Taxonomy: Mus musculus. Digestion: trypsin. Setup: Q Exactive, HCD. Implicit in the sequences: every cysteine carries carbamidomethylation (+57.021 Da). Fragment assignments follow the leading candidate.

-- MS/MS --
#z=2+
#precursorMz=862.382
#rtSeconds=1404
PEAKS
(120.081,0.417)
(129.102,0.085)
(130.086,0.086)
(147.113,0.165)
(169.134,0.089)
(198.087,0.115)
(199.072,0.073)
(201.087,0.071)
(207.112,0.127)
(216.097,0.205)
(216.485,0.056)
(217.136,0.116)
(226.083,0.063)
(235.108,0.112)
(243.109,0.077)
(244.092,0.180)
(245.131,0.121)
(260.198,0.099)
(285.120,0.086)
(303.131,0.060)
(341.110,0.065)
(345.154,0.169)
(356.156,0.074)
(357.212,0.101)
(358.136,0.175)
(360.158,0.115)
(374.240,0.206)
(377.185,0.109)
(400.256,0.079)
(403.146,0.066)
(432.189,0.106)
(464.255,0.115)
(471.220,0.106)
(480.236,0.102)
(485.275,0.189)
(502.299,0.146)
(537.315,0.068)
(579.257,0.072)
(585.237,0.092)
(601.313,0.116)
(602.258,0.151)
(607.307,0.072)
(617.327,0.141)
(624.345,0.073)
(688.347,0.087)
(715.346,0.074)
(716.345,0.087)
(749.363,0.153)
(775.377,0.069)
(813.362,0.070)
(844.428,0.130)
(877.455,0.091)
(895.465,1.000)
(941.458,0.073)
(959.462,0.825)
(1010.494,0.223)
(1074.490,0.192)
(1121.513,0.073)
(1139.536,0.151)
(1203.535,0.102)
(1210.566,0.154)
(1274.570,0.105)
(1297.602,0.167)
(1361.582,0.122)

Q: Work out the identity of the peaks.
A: 120.081 imm F; 129.102 y1-H2O; 130.086 y1-NH3; 147.113 y1; 207.112 a2; 235.108 b2; 260.198 y2; 285.120 int(SQS-H2O); 303.131 int(SQS); 345.154 b3-H2O; 400.256 y4-CH4SO; 403.146 int(SAED); 432.189 b4-H2O; 464.255 y4; 480.236 y9++; 537.315 y5-CH4SO; 601.313 y5; 624.345 y6-CH4SO; 688.347 y6; 775.377 y7; 895.465 y9-CH4SO; 941.458 y9-H2O; 959.462 y9; 1010.494 y10-CH4SO; 1074.490 y10; 1139.536 y11-CH4SO; 1203.535 y11; 1210.566 y12-CH4SO; 1274.570 y12; 1297.602 y13-CH4SO

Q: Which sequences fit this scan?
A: FSQSAEDPSSSHM(ox)GIK (very strong)